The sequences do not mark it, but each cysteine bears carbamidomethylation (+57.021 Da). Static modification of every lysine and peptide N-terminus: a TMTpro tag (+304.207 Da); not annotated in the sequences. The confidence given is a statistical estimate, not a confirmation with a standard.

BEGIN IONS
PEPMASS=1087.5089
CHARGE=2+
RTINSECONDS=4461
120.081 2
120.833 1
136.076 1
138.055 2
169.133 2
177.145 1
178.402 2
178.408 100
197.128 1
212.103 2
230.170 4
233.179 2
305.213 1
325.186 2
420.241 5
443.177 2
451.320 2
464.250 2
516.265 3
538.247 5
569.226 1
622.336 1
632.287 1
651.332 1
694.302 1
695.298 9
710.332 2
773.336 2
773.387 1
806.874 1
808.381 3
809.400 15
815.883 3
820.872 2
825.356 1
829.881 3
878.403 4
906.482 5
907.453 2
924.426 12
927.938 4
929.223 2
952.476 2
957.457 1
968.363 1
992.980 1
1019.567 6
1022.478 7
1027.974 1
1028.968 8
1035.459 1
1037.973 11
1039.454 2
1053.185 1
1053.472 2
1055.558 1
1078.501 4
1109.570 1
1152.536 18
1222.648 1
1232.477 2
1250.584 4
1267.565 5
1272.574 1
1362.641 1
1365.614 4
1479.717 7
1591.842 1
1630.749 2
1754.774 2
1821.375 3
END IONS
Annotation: y5 at 538.247, y6 +L at 651.332, y8 +AS at 809.400, y9 +D at 924.426, y10 +D at 1039.454, y11 +L at 1152.536, y12 +D at 1267.565, y14 +LV at 1479.717, y16 +CD at 1754.774, b1 +D at 420.241, b3 +CD at 695.298, b4 +L at 808.381, b5 +V at 907.453, b6 +D at 1022.478, b8 +LD at 1250.584, b9 +D at 1365.614, precursor-H2O^2 at 1078.501, tag ion at 305.213
Match: DCDLVDLDDASLPVSDV plus a sodium ion in place of a proton (+21.982 Da), site not determined
ID confidence: high
Competing matches: none
Source protein: Pleckstrin homology domain-containing family A member 1 (PLEKHA1, Q9HB21)
Location: 388-404
Species: Homo sapiens
Neutral mass: 2173.003 Da

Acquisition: Taxonomy: Homo sapiens. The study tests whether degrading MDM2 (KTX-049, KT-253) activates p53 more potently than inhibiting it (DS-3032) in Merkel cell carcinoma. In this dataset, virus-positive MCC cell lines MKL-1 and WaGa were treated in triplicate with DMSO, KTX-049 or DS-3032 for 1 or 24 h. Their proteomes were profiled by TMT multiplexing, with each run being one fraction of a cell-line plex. Cells lysed in 8 M urea/EPPS, reduced (TCEP), alkylated (iodoacetamide), methanol-chloroform precipitated, trypsin digested, TMT labelled and fractionated; analysed on Orbitrap Fusion Lumos. Enzymatic digestion was performed using trypsin. Spectra were recorded on Orbitrap Fusion Lumos using HCD fragmentation.